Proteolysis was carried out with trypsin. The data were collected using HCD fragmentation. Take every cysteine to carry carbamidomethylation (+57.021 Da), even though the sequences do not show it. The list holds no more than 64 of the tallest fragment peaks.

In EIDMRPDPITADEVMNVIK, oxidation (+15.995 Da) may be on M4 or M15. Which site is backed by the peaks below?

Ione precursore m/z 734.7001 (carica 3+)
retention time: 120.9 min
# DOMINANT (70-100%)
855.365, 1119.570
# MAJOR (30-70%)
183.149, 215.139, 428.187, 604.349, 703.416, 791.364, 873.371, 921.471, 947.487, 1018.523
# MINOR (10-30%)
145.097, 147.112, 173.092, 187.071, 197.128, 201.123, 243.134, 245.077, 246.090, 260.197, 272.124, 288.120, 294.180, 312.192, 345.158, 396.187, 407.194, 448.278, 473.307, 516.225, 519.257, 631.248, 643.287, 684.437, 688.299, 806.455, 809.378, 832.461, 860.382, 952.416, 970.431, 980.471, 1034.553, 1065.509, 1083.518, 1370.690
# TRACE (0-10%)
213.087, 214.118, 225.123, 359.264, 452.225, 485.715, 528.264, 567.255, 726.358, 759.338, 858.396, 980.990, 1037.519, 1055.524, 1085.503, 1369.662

M4, not M15, is consistent with y5 at 604.349, y8 at 947.487 and y10 at 1119.570. M4 is the site: EIDM[+15.9949]RPDPITADEVMNVIK.

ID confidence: confident, 99%
Matched peaks: 147.112 is y1, 260.197 is y2, 359.264 is y3, 473.307 is y4, 604.349 is y5, 703.416 is y6, 832.461 is y7, 947.487 is y8, 1018.523 is y9, 1119.570 is y10, 980.471 is y17²⁺, 243.134 is b2, 873.371 is b7, 970.431 is b8, 485.715 is b8²⁺, 1083.518 is b9, 225.123 is b2-H2O, 643.287 is b5-H2O, 809.378 is b7-CH4SO, 855.365 is b7-H2O, 428.187 is b7-H2O²⁺, 952.416 is b8-H2O, 1065.509 is b9-H2O, 791.364 is b14-NH3²⁺, 215.139 is a2, 1055.524 is a9, 145.097 is internal TA-CO, 173.092 is internal TA, 187.071 is internal AD, 213.087 is internal PD, 214.118 is internal NV, 245.077 is internal DE, 246.090 is internal MN, 288.120 is internal TAD, 294.180 is internal PIT-H2O, 312.192 is internal PIT, 345.158 is internal VMN, 516.225 is internal DM[+15.9949]RP